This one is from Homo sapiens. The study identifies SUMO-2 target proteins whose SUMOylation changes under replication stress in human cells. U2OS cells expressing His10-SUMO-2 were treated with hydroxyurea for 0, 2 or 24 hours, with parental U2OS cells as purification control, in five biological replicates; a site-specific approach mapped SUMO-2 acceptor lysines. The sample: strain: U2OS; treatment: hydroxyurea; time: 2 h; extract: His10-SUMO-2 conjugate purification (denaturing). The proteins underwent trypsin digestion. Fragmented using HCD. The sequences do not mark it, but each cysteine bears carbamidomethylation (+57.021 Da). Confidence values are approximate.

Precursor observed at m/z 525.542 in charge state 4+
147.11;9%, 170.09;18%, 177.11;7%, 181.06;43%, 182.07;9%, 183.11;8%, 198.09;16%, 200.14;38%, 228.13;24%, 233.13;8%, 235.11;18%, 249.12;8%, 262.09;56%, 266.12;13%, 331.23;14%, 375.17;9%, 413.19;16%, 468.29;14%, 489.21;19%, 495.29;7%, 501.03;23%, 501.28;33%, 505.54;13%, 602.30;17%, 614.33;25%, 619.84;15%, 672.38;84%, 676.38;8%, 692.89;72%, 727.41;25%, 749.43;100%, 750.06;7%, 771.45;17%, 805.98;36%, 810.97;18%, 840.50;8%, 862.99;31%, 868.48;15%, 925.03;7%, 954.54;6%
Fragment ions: {"y1+": 147.11, "b2-CH4SO+": 198.09, "internal IN-CO": 200.14, "internal IN": 228.13, "b2+": 262.09, "internal GHA": 266.12, "y3+": 331.23, "b3+": 375.17, "internal FGHA": 413.19, "y4+": 468.29, "b4+": 489.21, "b5+": 602.30, "y6+": 672.38, "y12++": 692.89, "y13++": 749.43, "y7+": 771.45, "y14++": 805.98, "y15++": 862.99}
Possible peptides:
- NM[+15.9949]INIISRLQEVFGHAIK (0.99)
Chemical formula: C93H155N27O26S | Source protein: Arginine--tRNA ligase, cytoplasmic (RARS1, P54136) | Position in protein: 72-89 | Taxon: Homo sapiens | Observed mass: 2098.139 Da